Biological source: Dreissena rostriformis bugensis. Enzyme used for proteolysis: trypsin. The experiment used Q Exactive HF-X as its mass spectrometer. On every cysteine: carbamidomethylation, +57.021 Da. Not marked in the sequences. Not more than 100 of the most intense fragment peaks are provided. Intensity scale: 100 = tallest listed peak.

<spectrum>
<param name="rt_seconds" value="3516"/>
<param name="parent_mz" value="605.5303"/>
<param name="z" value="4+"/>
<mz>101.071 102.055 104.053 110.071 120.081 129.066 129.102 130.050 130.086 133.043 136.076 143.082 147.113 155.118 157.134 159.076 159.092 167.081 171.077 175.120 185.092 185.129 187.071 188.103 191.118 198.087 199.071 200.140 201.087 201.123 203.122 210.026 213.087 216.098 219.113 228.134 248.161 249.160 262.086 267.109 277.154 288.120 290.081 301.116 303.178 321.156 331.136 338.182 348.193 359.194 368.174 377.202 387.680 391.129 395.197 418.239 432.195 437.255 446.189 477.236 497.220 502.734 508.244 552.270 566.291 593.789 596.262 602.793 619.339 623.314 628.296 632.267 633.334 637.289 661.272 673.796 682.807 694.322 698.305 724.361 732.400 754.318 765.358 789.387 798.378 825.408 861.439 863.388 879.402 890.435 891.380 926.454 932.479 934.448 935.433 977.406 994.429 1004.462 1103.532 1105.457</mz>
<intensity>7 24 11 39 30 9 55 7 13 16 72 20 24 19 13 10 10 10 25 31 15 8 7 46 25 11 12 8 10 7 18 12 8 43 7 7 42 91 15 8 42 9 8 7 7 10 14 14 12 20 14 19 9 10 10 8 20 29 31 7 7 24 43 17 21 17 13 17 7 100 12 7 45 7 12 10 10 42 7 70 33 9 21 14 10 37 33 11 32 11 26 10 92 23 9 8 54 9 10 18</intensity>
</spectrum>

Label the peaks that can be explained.
175.120 = y(1) +R, 338.182 = y(2) +Y, 437.255 = y(3) +V, 566.291 = y(4) +E, 623.314 = y(5) +G, 724.361 = y(6) +T, 825.408 = y(7) +T, 926.454 = y(8) +T, 368.174 = b(3) +VMH, 497.220 = b(4) +E, 754.318 = b(7) +AEG, 891.380 = b(8) +H, 446.189 = b(8)++, 1004.462 = b(9) +I, 502.734 = b(9)++, 1103.532 = b(10) +V, 552.270 = b(10)++, 602.793 = b(11)++ +T, 682.807 = b(12)++ +C, 321.156 = y(2)-NH3, 593.789 = b(11)-H2O++, 673.796 = b(12)-H2O++, 203.122 = a(2), 863.388 = a(8), 288.120 = TGE internal, 391.129 = TCE internal, 102.055 = imm(E), 104.053 = imm(M), 110.071 = imm(H), 133.043 = imm(C(cam)), 136.076 = imm(Y)

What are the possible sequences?
VMHEAEGHIVTCETTTGEVYR
Est. probability: 99%
Could also be: nothing close
Probably mixed in: YLAEVSQATAR [z=2] - 277.154 = b(2), 348.193 = b(3), 418.239 = y(4), 477.236 = b(4), 633.334 = y(6), 732.400 = y(7), 861.439 = y(8), 932.479 = y(9)